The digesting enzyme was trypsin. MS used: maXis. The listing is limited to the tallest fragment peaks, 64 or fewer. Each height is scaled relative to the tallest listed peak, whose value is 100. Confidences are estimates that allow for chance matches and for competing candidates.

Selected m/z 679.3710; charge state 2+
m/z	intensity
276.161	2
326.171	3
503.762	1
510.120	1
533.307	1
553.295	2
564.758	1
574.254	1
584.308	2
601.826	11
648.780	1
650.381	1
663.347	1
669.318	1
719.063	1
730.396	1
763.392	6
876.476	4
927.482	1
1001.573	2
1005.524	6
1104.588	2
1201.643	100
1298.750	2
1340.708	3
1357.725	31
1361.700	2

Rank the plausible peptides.
GVPVEITEKETR, probability 99%

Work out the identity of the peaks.
y4	533.307
y6	763.392
y7	876.476
y8	1005.524
y9	1104.588
y10	1201.643
precursor	1357.725
internal-PVE	326.171

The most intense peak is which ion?
That's y10 at m/z 1201.643, in other words the last 10 residues (PVEITEKETR), charge 1+.

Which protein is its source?
Periostin (POSTN, Q15063), residues 739 to 750.